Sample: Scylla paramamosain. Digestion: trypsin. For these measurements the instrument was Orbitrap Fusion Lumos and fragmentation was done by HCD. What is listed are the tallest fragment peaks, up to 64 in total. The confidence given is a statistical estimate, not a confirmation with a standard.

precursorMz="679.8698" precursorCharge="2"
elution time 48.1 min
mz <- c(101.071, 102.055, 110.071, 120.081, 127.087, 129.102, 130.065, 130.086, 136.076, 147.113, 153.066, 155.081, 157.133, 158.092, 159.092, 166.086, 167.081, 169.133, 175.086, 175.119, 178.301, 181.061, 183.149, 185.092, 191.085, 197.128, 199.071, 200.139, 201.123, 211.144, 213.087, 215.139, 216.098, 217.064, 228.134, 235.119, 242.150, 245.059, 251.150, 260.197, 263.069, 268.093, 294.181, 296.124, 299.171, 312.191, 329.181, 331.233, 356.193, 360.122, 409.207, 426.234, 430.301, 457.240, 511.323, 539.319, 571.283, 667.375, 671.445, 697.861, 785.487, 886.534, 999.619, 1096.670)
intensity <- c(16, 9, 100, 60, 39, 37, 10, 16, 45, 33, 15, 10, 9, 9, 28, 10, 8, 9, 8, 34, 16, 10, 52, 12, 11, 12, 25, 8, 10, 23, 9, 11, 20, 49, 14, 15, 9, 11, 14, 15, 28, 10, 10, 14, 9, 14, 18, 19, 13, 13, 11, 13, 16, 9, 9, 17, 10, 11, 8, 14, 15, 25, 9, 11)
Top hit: M[Oxidation]DPLTNLQVAIK, probability 99%
Mods: oxidation on M1 | Elemental formula: C59H103N15O19S | Calculated monoisotopic mass: 1357.7275 Da | Mass error: -1.8 ppm | Intensity explained: 27% | Bond coverage: 9 of 11 | Taxon: Scylla paramamosain | Neutral mass: 1357.725 Da
Interpreted peaks: y1 147.113, y2 260.197, y3 331.233, y4 430.301, y6 671.445, y7 785.487, y8 886.534, y9 999.619, y10 1096.670, b2 263.069, b3 360.122, y1-H2O 129.102, y1-NH3 130.086, b2-CH4SO 199.071, b2-H2O 245.059, b3-CH4SO 296.124, b4-CH4SO 409.207, imm Q 101.071